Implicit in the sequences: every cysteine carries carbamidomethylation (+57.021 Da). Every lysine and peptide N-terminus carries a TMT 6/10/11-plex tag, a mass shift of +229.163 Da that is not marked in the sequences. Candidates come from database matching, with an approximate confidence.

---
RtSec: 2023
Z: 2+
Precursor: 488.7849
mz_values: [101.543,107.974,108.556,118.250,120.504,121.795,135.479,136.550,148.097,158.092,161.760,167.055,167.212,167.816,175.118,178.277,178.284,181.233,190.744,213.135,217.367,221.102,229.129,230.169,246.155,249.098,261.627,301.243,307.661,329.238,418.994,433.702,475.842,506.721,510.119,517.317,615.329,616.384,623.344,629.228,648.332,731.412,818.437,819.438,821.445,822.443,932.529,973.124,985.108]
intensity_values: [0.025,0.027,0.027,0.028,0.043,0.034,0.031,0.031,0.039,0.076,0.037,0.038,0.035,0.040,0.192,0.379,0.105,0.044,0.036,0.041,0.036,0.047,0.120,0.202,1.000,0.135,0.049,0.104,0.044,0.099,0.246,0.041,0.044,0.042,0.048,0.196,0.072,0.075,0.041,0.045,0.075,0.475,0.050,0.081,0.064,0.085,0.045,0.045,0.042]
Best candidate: VSTVDAR
Match confidence: 0.95
Mods: only the fixed ones | Chemical formula: C38[13C]4H74N11[15N]O14 | Theoretical neutral mass: 975.5552 Da | Error: +0.0 ppm | Bonds covered: 5 of 6 | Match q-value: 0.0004 | Observed mass: 975.555 Da | Termini: one end was not made by the enzyme | Order not fixed by the main ion series: S2-T3
Matched peaks: {"158.092": "y1-NH3", "175.118": "y1", "229.129": "y2-NH3", "230.169": "cleaved tag", "246.155": "y2", "301.243": "a1", "329.238": "b1", "517.317": "b3", "616.384": "b4", "648.332": "y6", "731.412": "b5"}

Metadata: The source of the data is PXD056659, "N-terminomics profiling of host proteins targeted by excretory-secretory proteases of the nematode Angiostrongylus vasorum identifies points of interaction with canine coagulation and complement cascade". Species listed for the study: Canis lupus familiaris and Angiostrongylus vasorum. The study asks which canine blood proteins are cleaved by excretory/secretory proteins (ESP, containing proteases) of the nematode Angiostrongylus vasorum. Plasma and serum from 5 healthy dogs were incubated with ESP or PBS. N-terminal peptides were enriched by TAILS with TMT10plex labelling, so each run holds all 10 samples of one material, injected in technical triplicate. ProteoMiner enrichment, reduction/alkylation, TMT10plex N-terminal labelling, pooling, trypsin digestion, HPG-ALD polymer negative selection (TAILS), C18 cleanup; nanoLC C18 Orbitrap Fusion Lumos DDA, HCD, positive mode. Experimental condition: material: plasma (citrate); health: healthy; tmt channels: Angiostrongylus vasorum ESP-treated and PBS control, 5 dogs each; extract: post-polymer N-terminal peptides (TAILS). The sample was digested using trypsin. Measured on Orbitrap Fusion Lumos (HCD).